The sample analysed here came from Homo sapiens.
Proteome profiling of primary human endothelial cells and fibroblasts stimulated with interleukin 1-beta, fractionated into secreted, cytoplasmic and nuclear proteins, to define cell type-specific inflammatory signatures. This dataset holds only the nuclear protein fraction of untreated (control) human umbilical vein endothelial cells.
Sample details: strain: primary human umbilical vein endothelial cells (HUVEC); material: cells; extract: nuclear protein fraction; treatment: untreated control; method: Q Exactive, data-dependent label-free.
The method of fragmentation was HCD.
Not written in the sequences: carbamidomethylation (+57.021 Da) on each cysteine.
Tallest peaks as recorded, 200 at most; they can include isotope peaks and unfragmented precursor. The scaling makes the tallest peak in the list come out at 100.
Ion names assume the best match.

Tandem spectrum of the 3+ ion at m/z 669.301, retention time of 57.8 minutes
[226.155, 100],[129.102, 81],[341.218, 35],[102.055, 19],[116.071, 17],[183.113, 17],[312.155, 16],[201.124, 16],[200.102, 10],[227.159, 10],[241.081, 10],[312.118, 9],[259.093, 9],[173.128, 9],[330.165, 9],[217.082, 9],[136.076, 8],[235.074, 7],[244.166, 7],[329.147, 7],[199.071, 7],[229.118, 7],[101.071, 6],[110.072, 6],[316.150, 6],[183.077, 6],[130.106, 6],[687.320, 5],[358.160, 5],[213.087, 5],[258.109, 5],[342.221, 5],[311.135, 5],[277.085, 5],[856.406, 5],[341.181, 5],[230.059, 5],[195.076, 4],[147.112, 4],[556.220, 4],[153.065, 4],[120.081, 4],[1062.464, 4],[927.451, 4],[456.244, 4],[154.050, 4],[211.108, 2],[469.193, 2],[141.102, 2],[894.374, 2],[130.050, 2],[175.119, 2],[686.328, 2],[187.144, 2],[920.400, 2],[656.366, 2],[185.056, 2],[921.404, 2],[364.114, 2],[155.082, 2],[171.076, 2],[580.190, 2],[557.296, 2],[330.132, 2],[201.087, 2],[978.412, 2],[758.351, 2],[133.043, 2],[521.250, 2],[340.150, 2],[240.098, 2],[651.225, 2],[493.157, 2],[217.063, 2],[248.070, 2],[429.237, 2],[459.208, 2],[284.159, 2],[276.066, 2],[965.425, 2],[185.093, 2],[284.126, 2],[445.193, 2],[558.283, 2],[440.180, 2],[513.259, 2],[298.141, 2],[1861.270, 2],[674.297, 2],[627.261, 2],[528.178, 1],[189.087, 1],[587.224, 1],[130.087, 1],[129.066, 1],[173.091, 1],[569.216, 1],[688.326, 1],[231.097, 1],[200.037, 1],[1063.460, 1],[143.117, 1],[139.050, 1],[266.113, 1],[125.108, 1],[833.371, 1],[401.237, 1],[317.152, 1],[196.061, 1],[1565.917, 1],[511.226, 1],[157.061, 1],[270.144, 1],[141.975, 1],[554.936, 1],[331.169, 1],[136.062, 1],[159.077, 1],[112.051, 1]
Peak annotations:
| m/z | ion |
|---|---|
| 116.071 | y1 +P |
| 244.166 | y2 +K |
| 341.218 | y3 +P |
| 456.244 | y4 +D |
| 557.296 | y5 +T |
| 686.328 | y6 +E |
| 833.371 | y7 +M[+15.9949] |
| 920.400 | y8 +S |
| 201.124 | b2 +LS |
| 330.165 | b3 +E |
| 429.237 | b4 +V |
| 558.283 | b5 +E |
| 687.320 | b6 +E |
| 758.351 | b7 +A |
| 226.155 | y2-H2O |
| 270.144 | y5-H2O++ |
| 856.406 | y8-CH4SO |
| 894.374 | y16-H2O++ |
| 183.113 | b2-H2O |
| 312.155 | b3-H2O |
| 173.128 | a2 |
| 401.237 | a4 |
| 298.141 | SEV-H2O internal |
| 311.135 | EAQ-H2O internal |
| 312.118 | EEA-H2O internal |
| 316.150 | SEV internal |
| 329.147 | EAQ internal |
| 330.132 | EEA internal |
| 340.150 | EVE-H2O internal |
| 341.181 | DPK internal |
| 358.160 | EVE internal |
| 445.193 | SEVE internal |
| 493.157 | M[+15.9949]ETD internal |
| 101.071 | Imm-Q |
| 102.055 | Imm-E |
| 227.159 | y2-H2O isotope |
| 317.152 | SEV internal isotope |
| 331.169 | b3 isotope |
| 342.221 | y3 isotope |
| 688.326 | b6 isotope |
| 921.404 | y8 isotope |
Likeliest peptide: LSEVEEAQEASM[+15.9949]ETDPKP - 0.99
PTMs: oxidation on M12 | Monoisotopic mass: 2004.8834 Da | Species: Homo sapiens | Measured neutral mass: 2004.881 Da